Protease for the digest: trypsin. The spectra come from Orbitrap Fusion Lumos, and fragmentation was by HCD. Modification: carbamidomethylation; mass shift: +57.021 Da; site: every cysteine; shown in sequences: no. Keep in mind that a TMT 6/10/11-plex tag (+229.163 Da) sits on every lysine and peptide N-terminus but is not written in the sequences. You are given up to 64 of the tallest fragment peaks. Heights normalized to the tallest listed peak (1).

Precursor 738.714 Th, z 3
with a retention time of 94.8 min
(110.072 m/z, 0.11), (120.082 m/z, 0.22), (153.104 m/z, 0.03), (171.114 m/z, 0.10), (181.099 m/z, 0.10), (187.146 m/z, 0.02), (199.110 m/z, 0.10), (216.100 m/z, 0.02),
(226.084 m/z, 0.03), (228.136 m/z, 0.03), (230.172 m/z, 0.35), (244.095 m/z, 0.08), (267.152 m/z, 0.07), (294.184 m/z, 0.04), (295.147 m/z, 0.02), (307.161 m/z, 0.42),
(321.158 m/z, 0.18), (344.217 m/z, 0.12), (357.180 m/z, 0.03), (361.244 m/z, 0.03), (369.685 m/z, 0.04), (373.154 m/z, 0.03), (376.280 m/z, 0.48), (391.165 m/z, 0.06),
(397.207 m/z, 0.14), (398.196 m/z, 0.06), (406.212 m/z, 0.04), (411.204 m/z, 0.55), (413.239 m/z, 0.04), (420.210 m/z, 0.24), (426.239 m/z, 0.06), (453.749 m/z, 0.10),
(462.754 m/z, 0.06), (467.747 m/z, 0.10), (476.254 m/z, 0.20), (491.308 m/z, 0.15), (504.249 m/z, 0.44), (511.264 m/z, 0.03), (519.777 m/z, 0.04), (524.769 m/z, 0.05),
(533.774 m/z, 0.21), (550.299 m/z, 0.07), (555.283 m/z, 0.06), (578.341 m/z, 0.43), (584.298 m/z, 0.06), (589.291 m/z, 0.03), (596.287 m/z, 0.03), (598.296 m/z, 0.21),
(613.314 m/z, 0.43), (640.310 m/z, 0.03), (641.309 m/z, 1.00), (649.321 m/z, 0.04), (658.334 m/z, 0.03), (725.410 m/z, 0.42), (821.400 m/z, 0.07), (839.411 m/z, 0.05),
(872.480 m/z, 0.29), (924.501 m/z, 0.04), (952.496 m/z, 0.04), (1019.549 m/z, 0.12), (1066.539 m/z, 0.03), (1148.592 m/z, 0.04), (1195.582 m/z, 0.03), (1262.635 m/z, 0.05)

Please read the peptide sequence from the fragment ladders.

For the precursor at m/z 738.714 in charge state 3+, the neutral mass is 2213.120 Da.

The y ions, taken from the C-terminus, build up from water plus a proton (19.018):
y1 376.280: +357.262 = K(+229.16)
y2 491.308: +115.028 = D
y3 578.341: +87.033 = S
y4 725.410: +147.069 = F
y5 872.480: +147.070 = F
y6 1019.549: +147.069 = F
y7 1148.592: +129.043 = E
y8 1262.635: +114.043 = N
What remains between the final y ion and the whole peptide (MH+)? 951.49 = an unresolved gap

b ions: N-terminus first, starting mass one proton (1.007):
b1 344.217: +343.210 = N with the terminal +229.16
b2 504.249: +160.032 = C(+57.02)
b3 641.309: +137.060 = H
b5 839.411: +198.102 = perhaps P + T (order unknown)
b6 952.496: +113.085 = L/I
b7 1066.539: +114.043 = N
b8 1195.582: +129.043 = E

So far the sequence reads NCH[198.102 Da]LNEFFFSDK, with masses in place of the unread parts. L = Leu or Ile.

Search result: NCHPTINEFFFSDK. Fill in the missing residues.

198.102 Da is PT, whose residues add up to 198.100.
Whole peptide: calculated 2213.098 Da, measured 2213.120.

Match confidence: very high, 99%
Fragment assignments: 641.309 -> b3 | 411.204 -> b5-H2O^2+ | 376.280 -> y1 | 504.249 -> b2 | 613.314 -> a3 | 578.341 -> y3 | 725.410 -> y4 | 230.172 -> whole tag | 872.480 -> y5 | 420.210 -> b5^2+ | 120.082 -> imm F | 598.296 -> b8^2+ | 533.774 -> b7^2+ | 476.254 -> a2 | 321.158 -> b3^2+ | 491.308 -> y2 | 344.217 -> b1 | 1019.549 -> y6 | 110.072 -> imm H | 467.747 -> b6-H2O^2+ | 181.099 -> int PT-H2O | 171.114 -> int PT-CO | 199.110 -> int PT | 244.095 -> int NE | 821.400 -> b5-H2O | 267.152 -> int FF-CO | 391.165 -> int NEF | 555.283 -> int PTINE | 426.239 -> int PTIN | 1262.635 -> y8 | 839.411 -> b5 | 524.769 -> b7-H2O^2+ | 1148.592 -> y7 | 369.685 -> b4^2+ | 924.501 -> a6 | 952.496 -> b6 | 1066.539 -> b7 | 589.291 -> b8-H2O^2+ | 1195.582 -> b8 | 357.180 -> int INE | 373.154 -> int NEF-H2O | 228.136 -> int IN | 226.084 -> int NE-H2O | 295.147 -> int FF | 216.100 -> int NE-CO